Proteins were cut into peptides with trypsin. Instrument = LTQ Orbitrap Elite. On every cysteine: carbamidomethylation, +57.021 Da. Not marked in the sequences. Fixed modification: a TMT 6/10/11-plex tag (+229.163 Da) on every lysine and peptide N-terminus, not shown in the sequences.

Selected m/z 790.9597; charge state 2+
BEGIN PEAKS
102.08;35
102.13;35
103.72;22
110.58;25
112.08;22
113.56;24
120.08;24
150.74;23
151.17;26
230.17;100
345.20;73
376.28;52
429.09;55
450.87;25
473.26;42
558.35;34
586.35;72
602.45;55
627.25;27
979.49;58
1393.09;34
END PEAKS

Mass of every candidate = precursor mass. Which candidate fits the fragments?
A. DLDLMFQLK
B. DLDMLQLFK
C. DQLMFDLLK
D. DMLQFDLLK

Candidate C. Matched ions (b and y): 2 for A, 2 for B, 6 for C and 4 for D.

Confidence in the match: almost certain, 99%
Identified fragments:
- 376.28: y1
- 602.45: y3
- 345.20: b1
- 473.26: b2
- 586.35: b3
- 979.49: b6
- 558.35: a3
- 120.08: Imm-F
- 230.17: whole tag